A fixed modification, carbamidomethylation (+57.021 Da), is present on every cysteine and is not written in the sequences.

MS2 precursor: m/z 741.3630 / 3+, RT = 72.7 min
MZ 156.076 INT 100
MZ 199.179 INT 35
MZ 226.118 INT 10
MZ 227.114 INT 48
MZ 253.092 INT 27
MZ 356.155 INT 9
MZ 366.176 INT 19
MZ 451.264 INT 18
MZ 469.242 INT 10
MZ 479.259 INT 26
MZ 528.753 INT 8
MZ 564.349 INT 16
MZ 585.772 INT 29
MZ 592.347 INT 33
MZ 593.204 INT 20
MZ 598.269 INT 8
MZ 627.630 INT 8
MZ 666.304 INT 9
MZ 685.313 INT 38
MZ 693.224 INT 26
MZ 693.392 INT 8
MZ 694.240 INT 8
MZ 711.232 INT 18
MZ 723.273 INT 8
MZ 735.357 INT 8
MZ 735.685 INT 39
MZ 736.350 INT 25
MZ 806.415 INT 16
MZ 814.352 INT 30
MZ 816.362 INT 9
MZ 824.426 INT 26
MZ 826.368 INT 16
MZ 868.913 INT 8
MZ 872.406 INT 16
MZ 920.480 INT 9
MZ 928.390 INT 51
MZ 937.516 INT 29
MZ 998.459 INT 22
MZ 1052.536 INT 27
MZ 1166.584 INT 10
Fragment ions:
156.076 → y1
199.179 → a2
226.118 → y4-H2O++
227.114 → y2
253.092 → int(DH)
356.155 → y3
366.176 → int(LDH)
451.264 → a4
469.242 → y4
479.259 → b4
528.753 → y9++
564.349 → a5
585.772 → y10++
592.347 → b5
627.630 → y16+++
685.313 → y6
693.392 → b6
735.357 → prec-H2O+++
735.685 → prec-NH3+++
806.415 → b7-H2O
814.352 → y7
824.426 → b7
868.913 → b15-NH3++
872.406 → y15++
928.390 → y8
937.516 → b8
998.459 → y17++
1052.536 → b9
1166.584 → b10
Interpretation: ILDHLTMIDNKNESELEAH [99%]
Explained intensity: 82%
Species: Homo sapiens
Precursor neutral mass: 2221.067 Da
Order not shown by the fragments: S14-E15

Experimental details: Taxonomy: Homo sapiens. Conditions of this sample: strain: K562; treatment: none (nuclear proteome); extract: nuclear extract, FASP digest; method: label-free, SAX fractionation; fraction: SAX pH 4. Spectra were acquired by HCD fragmentation.